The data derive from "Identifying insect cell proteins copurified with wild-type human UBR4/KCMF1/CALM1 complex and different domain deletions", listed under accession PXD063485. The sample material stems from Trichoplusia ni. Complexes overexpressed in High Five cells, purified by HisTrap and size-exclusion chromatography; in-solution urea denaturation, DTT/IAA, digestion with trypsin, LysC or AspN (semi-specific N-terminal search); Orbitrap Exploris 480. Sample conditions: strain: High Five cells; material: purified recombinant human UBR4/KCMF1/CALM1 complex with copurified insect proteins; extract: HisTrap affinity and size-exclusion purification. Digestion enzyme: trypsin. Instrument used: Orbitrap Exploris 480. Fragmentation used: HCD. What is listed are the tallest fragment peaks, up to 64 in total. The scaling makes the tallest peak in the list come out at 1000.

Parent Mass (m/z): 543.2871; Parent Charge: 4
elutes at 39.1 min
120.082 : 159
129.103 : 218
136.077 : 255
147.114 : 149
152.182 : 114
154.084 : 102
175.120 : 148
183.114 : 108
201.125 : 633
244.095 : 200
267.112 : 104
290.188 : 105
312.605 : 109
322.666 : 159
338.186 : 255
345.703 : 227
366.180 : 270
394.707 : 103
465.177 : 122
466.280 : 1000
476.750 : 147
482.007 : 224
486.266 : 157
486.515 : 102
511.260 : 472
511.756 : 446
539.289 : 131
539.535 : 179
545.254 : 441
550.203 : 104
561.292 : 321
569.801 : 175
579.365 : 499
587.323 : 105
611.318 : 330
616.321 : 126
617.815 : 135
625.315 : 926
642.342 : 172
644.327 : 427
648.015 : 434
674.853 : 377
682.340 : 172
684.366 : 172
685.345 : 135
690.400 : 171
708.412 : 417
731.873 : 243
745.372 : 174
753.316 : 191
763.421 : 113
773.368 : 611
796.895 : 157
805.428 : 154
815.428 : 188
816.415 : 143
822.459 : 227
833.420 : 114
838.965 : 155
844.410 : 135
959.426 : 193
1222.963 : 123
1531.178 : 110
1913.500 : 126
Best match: DLHEEELRVQVNEIYRK
How sure: very strong
Modified residues: none | Formula: C94H152N28O31 | Monoisotopic mass: 2169.1178 Da | Precursor error: +0.7 ppm | Intensity explained: 55% | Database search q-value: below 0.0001 | Protein: non-specific serine/threonine protein kinase (LOC113492874, A0A7E5VDN2) | Position in protein: 497-513 | Taxon: Trichoplusia ni | Neutral mass: 2169.119 Da
Assignments: 147.114 = y1 +K | 466.280 = y3 +YR | 579.365 = y4 +I | 290.188 = y4²⁺ | 708.412 = y5 +E | 822.459 = y6 +N | 648.015 = y15³⁺ | 486.266 = y15⁴⁺ | 366.180 = b3 +DLH | 753.316 = b6 +EEE | 511.756 = b8²⁺ +LR | 561.292 = b9²⁺ +V | 625.315 = b10²⁺ +Q | 674.853 = b11²⁺ +V | 731.873 = b12²⁺ +N | 129.103 = y1-H2O | 690.400 = y5-H2O | 345.703 = y5-H2O²⁺ | 805.428 = y6-NH3 | 616.321 = b10-H2O²⁺ | 844.410 = b14-NH3²⁺ | 201.125 = a2 | 338.186 = a3 | 244.095 = int. NE | 267.112 = int. HE | 136.077 = immonium Y | 486.515 = y15⁴⁺ isotope